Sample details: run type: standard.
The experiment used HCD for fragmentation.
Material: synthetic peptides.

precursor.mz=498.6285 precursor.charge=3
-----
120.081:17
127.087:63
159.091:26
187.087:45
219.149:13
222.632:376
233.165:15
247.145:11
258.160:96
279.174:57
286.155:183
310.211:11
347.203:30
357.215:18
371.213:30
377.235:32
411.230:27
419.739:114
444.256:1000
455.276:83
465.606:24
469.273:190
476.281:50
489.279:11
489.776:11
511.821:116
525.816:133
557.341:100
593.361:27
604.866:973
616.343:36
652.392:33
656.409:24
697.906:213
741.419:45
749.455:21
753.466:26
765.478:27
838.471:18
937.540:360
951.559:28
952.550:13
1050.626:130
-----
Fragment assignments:
159.091 W immonium
222.632 y4^2
258.160 a2
279.174 y5^2
286.155 b2
310.211 internal-LPV
347.203 y3
371.213 b5^2
377.235 y7^2
411.230 b6-17^2
419.739 b6^2
444.256 y4
465.606 y11^3
469.273 b7^2
525.816 b8^2
557.341 y5
604.866 y10^2
656.409 y6
697.906 y11^2
741.419 b5
753.466 y7
838.471 b6
937.540 b7
1050.626 b8
Ranked matches:
1. VWWRLPVIPATR (confidence 99%)
Mods: none
Elemental formula: C73H112N20O14
Theoretical neutral mass: 1492.8667 Da
Precursor mass error: -2.0 ppm
Share of listed intensity explained: 87%
Residues whose order the peaks leave open: W3-L5, A10-R12